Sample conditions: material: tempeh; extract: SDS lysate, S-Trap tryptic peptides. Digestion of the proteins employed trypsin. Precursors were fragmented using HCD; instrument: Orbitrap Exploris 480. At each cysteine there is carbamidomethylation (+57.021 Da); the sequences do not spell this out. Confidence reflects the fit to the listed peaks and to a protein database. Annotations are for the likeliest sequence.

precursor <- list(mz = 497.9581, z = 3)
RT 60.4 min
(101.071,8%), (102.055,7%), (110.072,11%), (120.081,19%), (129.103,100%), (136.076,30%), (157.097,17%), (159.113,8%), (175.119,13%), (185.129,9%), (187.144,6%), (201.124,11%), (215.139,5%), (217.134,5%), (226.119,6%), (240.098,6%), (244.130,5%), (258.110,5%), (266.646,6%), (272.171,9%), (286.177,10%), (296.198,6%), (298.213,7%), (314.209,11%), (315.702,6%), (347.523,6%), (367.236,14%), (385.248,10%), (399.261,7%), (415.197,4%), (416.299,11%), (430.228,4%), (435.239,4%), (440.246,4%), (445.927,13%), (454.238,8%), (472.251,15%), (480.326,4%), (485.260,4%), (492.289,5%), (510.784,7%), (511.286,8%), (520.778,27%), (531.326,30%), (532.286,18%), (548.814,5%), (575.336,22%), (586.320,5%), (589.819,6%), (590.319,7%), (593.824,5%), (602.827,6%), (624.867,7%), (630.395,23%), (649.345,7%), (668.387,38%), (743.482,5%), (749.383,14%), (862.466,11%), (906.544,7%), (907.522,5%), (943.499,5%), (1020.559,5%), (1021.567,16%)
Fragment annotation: a2 129.103, Y immonium 136.076, b2 157.097, y1 175.119, b3-H2O 226.119, b3 244.130, internal VSV 286.177, y5^2 315.702, y3 416.299, internal SVKD 430.228, y11^3 445.927, y8^2 511.286, y4 531.326, y9^2 575.336, b6 586.320, b11-H2O^2 593.824, b11^2 602.827, y10^2 624.867, y5 630.395, y11^2 668.387, y6 743.482, b7 749.383, b8 862.466, y7 906.544, y8 1021.567
Candidate: GVSVKDYLVDKLR - 0.99
Elemental formula: C67H114N18O20
Calculated mass: 1490.8457 Da
Share of listed intensity explained: 57%
Residues whose order the peaks leave open: G1-V2